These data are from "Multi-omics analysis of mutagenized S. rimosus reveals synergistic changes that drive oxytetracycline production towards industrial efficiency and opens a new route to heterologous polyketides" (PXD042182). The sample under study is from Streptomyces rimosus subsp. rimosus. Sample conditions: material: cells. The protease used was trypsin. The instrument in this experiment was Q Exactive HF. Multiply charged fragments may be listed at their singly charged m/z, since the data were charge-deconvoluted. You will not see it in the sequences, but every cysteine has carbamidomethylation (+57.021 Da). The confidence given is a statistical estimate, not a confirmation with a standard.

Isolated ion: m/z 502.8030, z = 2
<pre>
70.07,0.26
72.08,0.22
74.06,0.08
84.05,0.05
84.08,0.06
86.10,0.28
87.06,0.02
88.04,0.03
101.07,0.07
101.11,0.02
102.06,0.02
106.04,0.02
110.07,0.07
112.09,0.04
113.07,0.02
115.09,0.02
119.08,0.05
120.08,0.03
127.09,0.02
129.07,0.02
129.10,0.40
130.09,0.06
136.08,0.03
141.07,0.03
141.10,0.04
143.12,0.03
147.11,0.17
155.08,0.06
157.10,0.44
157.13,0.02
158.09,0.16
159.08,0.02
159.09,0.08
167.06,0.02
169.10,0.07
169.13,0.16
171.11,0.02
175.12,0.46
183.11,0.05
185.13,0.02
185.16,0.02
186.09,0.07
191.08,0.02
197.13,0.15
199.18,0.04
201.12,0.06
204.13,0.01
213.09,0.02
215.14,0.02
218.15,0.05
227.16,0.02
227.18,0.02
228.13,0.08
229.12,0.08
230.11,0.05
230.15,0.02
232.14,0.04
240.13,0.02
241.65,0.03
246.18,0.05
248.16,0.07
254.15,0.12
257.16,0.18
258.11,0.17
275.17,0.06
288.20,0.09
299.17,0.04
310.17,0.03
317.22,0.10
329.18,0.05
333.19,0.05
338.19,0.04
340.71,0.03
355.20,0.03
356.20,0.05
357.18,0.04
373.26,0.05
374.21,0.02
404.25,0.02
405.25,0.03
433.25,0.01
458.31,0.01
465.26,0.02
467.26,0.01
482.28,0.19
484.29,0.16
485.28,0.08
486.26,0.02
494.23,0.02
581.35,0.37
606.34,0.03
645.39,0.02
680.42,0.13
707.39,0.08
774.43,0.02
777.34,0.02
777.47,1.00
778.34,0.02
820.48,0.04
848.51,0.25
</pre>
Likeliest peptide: GVAPVVHGIR 99%
Modifications: none; Precursor mass error: -1.2 ppm; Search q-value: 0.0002; From protein: Purine nucleoside phosphorylase (punA, A0ABY3Z032); Taxon: Streptomyces rimosus; Precursor neutral mass: 1003.591 Da
Identified fragments: 70.07 = immonium P; 72.08 = immonium V; 86.10 = immonium L/I; 110.07 = immonium H; 112.09 = immonium R-17; 129.10 = a2; 141.10 = int AP-28; 143.12 = int VA-28; 157.10 = b2; 158.09 = y1-17; 169.10 = int AP; 169.13 = int PV-28; 171.11 = int VA; 175.12 = y1; 197.13 = int PV; 228.13 = b3; 288.20 = y2; 340.71 = y6(2+); 433.25 = int PVVH; 465.26 = y4-17; 482.28 = y4; 581.35 = y5; 680.42 = y6; 777.47 = y7; 848.51 = y8